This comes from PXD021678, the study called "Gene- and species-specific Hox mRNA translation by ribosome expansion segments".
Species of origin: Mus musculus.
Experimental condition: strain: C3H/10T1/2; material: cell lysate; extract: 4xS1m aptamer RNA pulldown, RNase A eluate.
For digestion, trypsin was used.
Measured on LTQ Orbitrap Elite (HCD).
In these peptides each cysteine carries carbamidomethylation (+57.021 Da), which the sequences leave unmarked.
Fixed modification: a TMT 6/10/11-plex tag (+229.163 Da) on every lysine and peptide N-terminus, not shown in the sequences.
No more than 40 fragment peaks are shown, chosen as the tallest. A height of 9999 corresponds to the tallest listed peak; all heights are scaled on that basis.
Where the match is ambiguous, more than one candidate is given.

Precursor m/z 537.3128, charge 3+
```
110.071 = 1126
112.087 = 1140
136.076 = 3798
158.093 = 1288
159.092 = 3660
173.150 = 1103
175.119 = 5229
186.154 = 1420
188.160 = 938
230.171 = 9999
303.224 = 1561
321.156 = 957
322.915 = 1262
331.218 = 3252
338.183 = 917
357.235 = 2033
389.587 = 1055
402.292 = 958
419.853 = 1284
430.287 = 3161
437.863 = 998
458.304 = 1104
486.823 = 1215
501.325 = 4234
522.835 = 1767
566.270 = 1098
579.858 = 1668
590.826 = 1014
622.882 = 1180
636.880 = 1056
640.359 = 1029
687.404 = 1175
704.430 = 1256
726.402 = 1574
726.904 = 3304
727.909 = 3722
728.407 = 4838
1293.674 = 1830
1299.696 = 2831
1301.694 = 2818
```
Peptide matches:
1. TVAWKNNYR | secure, 99%
PTMs: only the fixed ones
Formula: C68[13C]8H118N18[15N]2O18
Share of listed intensity explained: 57%
Bonds covered: 8 of 8
Protein match: Streptavidin (P22629)
Protein's organism: Streptomyces avidinii
Cleavage: one end was not made by the enzyme
Labelled peaks:
112.087 immonium R-NH3
136.076 immonium Y
158.093 y1-NH3
159.092 immonium W
175.119 y1
230.171 intact tag
303.224 a1
321.156 y2-NH3
331.218 b1
338.183 y2
402.292 a2
430.287 b2
501.325 b3
522.835 b5++
566.270 y4
579.858 b6++
590.826 y7++
636.880 b7++
640.359 y8++
687.404 b4